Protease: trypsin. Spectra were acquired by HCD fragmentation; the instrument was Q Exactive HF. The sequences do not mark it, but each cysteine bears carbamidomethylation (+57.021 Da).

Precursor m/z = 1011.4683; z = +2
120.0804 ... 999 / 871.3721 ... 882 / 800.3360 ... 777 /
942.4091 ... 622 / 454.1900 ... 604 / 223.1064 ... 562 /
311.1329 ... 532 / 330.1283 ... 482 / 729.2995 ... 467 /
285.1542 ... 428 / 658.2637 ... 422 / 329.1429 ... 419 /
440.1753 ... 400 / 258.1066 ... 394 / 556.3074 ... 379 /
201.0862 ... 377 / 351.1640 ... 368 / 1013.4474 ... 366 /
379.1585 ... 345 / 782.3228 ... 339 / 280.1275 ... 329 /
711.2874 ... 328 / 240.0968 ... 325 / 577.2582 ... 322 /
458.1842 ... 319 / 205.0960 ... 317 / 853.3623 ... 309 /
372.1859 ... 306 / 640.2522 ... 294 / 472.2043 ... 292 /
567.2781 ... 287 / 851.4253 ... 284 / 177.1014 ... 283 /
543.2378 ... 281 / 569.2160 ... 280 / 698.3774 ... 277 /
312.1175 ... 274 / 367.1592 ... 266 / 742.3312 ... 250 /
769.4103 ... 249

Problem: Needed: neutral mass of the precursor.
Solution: The calculation (m/z − 1.00728) × 2 returns 2020.922 Da.

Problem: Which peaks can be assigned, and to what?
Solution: {"y2 +FG": 223.1064, "y3 +G": 280.1275, "y4 +S": 367.1592, "y5 +S": 454.1900, "y6 +I": 567.2781, "y9 +LGN": 851.4253, "b2 +EQ": 258.1066, "b3 +A": 329.1429, "b4 +E": 458.1842, "b6 +EA": 658.2637, "b7 +A": 729.2995, "b8 +A": 800.3360, "b9 +A": 871.3721, "b10 +A": 942.4091, "b11 +A": 1013.4474, "y2-H2O": 205.0960, "b2-H2O": 240.0968, "b3-H2O": 311.1329, "b3-NH3": 312.1175, "b4-H2O": 440.1753, "b5-H2O": 569.2160, "b6-H2O": 640.2522, "b7-H2O": 711.2874, "b8-H2O": 782.3228, "b9-H2O": 853.3623, "int(AE)": 201.0862, "int(LGN)": 285.1542, "int(AEE)": 330.1283, "int(GNIS)": 372.1859, "int(SSGF)": 379.1585, "immonium F": 120.0804}

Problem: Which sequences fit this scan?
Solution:
  EQAEEAAAAAASALGNISSGFG (confidence 0.99)

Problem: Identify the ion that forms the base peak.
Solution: m/z 120.0804 is due to immonium F, that is, the immonium ion of phenylalanine.

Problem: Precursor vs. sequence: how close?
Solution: The error is -5.8 ppm, given a calculated m/z of 1011.4742.

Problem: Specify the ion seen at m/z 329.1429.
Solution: The signal at m/z 329.1429 is annotated b3: the first 3 residues (EQA), charge 1+.